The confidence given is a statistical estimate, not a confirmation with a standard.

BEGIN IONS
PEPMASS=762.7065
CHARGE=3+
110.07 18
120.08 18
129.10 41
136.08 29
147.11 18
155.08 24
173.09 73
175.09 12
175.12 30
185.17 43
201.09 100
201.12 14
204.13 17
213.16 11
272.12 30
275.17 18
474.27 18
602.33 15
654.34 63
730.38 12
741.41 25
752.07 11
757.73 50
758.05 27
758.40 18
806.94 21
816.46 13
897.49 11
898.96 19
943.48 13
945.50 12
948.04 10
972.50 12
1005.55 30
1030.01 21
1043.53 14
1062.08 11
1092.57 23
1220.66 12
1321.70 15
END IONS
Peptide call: AEAEAW[Oxidation]YQTKFETLQAQAGK - 70%
Ions assigned:
ion	m/z
b2	201.09
a2	173.09
y1-18	129.10
b3	272.12
imm Y	136.08
y10	1092.57
y15-18^2	898.96
imm F	120.08
y3	275.17
y1	147.11
y5	474.27
y2	204.13
y12	1321.70
y6	602.33
y18^2	1043.53
y16^2	943.48
y8	816.46
y9	945.50
y11	1220.66

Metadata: The sample was taken from Homo sapiens. Conditions of this sample: material: integrin adhesion complexes from keratinocytes; time: 72 h culture; extract: DTBP-crosslinked integrin adhesion complex isolation, in-gel trypsin digestion. Proteins were cut into peptides with trypsin. The data come from Q Exactive HF.